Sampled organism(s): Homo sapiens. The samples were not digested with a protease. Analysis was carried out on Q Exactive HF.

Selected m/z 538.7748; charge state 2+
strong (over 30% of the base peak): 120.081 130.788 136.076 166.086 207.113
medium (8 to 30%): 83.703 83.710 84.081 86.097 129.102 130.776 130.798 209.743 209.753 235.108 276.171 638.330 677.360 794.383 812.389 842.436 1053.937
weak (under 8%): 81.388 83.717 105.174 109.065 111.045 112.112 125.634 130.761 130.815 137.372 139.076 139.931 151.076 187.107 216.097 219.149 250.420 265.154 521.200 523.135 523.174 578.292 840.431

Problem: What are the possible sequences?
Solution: AYFKQSSVF [almost certain, 98%]

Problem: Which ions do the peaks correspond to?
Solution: 84.08 immonium K-17 | 120.08 immonium F | 136.08 immonium Y | 166.09 y_1 | 187.11 int SV | 207.11 a_2 | 216.10 int QS | 235.11 b_2 | 265.15 y_2 | 276.17 int FK | 638.33 b_5 | 677.36 y_6-18 | 794.38 b_7-18 | 812.39 b_7 | 842.44 y_7